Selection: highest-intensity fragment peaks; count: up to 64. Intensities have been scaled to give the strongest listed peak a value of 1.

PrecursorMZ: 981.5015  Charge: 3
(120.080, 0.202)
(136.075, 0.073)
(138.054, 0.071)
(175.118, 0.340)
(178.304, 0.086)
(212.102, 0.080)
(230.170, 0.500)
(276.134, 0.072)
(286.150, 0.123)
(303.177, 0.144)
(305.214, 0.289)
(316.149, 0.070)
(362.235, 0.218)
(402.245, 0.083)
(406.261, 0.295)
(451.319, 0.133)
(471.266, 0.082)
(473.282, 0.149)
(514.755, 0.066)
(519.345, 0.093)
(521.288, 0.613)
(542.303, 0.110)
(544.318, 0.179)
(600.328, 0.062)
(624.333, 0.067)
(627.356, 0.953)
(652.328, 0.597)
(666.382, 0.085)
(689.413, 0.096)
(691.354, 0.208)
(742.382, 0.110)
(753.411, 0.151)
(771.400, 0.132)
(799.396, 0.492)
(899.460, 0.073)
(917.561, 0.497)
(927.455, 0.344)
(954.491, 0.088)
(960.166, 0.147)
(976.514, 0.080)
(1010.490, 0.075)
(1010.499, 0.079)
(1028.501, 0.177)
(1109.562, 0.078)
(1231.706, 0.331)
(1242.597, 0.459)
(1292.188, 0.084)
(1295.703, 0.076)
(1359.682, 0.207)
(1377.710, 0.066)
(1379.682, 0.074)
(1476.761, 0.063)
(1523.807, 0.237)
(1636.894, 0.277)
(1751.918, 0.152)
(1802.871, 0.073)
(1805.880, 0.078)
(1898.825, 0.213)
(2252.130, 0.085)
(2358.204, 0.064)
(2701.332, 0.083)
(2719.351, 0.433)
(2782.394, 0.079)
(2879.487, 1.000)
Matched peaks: F immonium (120.080), Y immonium (136.075), y1 (175.118), y2-NH3 (286.150), y2 (303.177), whole tag (305.214), internal TVD (316.149), y3 (402.245), b1 (406.261), y4 (473.282), b2 (521.288), y5 (544.318), a3 (624.333), y6-CH4SO (627.356), b3 (652.328), y6 (691.354), y7-CH4SO (742.382), a4 (771.400), b4 (799.396), y13-H2O++ (899.460), b5 (927.455), parent-CH4SO+++ (960.166), b6-H2O (1010.490), b6 (1028.501), b7-H2O (1109.562), y9-CH4SO (1231.706), b8 (1242.597), y9 (1295.703), y11-CH4SO (1523.807), y12-CH4SO (1636.894), y13-CH4SO (1751.918), b14 (2252.130), y18-CH4SO (2358.204)
Best match: [TMTpro]-TDMFQTVDLYEGK[TMTpro]DM[Oxidation]AAVQR - almost certain
Modifications: a TMTpro tag on the N-terminus, a TMTpro tag on K13 and oxidation on M15 | Formula: C115[13C]14H206N28[15N]4O41S2 | Error: +0.5 ppm | Bond coverage: 14 of 19 | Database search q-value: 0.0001 | Precursor neutral mass: 2941.483 Da | Stretches of unproven order: V7-D8, L9-E11, G12-D14

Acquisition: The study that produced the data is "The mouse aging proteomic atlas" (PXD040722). The sample analysed here came from Mus musculus. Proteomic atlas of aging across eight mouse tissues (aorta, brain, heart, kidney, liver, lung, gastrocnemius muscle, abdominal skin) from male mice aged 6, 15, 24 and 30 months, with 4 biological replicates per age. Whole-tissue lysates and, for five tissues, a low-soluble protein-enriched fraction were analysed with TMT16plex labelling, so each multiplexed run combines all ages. Sample details: strain: C57BL/6J; genotype: wild type; mixed in run: ages 6, 15, 24 and 30 months. The sample was digested using trypsin. Spectra from Orbitrap Fusion Lumos.